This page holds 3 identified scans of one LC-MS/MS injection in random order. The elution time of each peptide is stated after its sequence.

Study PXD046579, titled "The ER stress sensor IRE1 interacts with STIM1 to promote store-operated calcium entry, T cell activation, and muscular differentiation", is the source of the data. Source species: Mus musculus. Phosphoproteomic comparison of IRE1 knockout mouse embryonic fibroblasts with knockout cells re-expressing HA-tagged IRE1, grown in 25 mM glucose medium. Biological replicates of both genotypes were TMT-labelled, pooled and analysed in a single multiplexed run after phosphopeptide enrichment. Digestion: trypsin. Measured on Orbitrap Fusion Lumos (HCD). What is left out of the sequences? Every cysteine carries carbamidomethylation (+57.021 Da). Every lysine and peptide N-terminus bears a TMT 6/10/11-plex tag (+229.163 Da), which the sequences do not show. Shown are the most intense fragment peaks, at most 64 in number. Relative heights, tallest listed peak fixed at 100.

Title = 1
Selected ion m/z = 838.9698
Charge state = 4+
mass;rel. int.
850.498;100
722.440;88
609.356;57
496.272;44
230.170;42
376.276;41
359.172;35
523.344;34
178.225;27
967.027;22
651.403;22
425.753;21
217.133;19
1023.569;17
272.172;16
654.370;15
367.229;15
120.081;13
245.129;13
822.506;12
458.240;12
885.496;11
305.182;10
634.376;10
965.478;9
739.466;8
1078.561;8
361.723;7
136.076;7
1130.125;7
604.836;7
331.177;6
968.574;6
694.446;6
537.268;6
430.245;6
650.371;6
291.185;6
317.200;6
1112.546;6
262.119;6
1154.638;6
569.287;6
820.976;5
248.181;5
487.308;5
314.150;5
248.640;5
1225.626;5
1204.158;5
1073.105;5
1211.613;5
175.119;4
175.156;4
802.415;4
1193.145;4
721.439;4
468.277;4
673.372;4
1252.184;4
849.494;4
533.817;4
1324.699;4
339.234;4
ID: HELLQPFNVLYEKEGEFVAQFK
Reliability: confident, 99%
Close rivals: none
Matched peaks: 376.28 = y1, 523.34 = y2, 651.40 = y3, 968.57 = y6, 1154.64 = y8, 820.98 = y10^2, 885.50 = y11^2, 967.03 = y12^2, 1023.57 = y13^2, 1073.11 = y14^2, 1130.13 = y15^2, 1252.18 = y17^2, 367.23 = b1, 496.27 = b2, 248.64 = b2^2, 609.36 = b3, 305.18 = b3^2, 722.44 = b4, 361.72 = b4^2, 850.50 = b5, 425.75 = b5^2, 604.84 = b8^2, 654.37 = b9^2, 1193.15 = b16^2, 634.38 = y3-17, 339.23 = a1, 468.28 = a2, 694.45 = a4, 822.51 = a5, 217.13 = internal PF-28, 245.13 = internal PF, 262.12 = internal FN, 359.17 = internal PFN, 458.24 = internal PFNV, 487.31 = internal EK, 650.37 = internal YEK, 673.37 = internal EKEG, 120.08 = imm. F, 136.08 = imm. Y, 230.17 = cleaved tag
Elution time: 189.7 minutes

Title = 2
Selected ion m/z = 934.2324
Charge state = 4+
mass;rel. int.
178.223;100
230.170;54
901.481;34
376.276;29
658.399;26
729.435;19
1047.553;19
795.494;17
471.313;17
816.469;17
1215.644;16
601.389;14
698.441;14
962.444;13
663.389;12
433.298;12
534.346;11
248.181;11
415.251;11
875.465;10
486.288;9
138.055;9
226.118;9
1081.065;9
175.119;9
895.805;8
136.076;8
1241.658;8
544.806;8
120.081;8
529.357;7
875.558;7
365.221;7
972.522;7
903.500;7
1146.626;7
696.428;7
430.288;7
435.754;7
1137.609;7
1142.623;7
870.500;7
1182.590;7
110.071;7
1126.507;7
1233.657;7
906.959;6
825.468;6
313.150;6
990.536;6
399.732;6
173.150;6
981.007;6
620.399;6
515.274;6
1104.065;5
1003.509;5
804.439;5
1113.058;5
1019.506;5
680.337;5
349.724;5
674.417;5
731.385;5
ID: SLVEASSSGVSVLSLCEKGDAM[Oxidation]IM[Oxidation]EETGK
Reliability: confident, 99%
Close rivals: none
Matched peaks: 376.28 = y1, 433.30 = y2, 534.35 = y3, 663.39 = y4, 430.29 = b2, 529.36 = b3, 658.40 = b4, 729.44 = b5, 816.47 = b6, 903.50 = b7, 990.54 = b8, 1047.55 = b9, 1146.63 = b10, 1233.66 = b11, 875.47 = y6-64, 972.52 = b8-18, 1215.64 = b11-18, 230.17 = cleaved tag
Elution time: 178.1 minutes

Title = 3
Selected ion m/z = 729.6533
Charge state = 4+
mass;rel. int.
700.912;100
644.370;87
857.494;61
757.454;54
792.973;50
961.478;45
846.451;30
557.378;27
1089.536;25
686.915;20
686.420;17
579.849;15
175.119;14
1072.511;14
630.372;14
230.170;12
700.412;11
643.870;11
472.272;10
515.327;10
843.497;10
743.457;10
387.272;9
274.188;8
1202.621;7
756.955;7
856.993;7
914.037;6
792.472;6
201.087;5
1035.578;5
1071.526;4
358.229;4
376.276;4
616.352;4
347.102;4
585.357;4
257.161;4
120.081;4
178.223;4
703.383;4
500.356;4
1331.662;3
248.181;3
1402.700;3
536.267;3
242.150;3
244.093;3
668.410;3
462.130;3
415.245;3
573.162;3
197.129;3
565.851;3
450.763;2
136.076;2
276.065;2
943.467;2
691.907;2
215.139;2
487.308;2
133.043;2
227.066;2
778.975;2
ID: QNLSKEELIAELQDCEGLIVR
Reliability: confident, 99%
Close rivals: none
Matched peaks: 175.12 = y1, 274.19 = y2, 387.27 = y3, 500.36 = y4, 557.38 = y5, 686.42 = y6, 846.45 = y7, 961.48 = y8, 1089.54 = y9, 1202.62 = y10, 1331.66 = y11, 1402.70 = y12, 358.23 = b1, 472.27 = b2, 585.36 = b3, 515.33 = b5^2, 579.85 = b6^2, 644.37 = b7^2, 700.91 = b8^2, 757.45 = b9^2, 792.97 = b10^2, 857.49 = b11^2, 914.04 = b12^2, 1035.58 = b14^2, 257.16 = y2-17, 668.41 = y6-18, 943.47 = y8-18, 1071.53 = y9-18, 1072.51 = y9-17, 536.27 = y9-18^2, 691.91 = b8-18^2, 201.09 = internal AE, 242.15 = internal LQ, 244.09 = internal QD, 276.07 = internal DC, 347.10 = internal CEG, 462.13 = internal DCEG, 487.31 = internal KE, 616.35 = internal KEE, 703.38 = internal SKEE, 133.04 = imm. C(cam), 230.17 = cleaved tag
Elution time: 183.2 minutes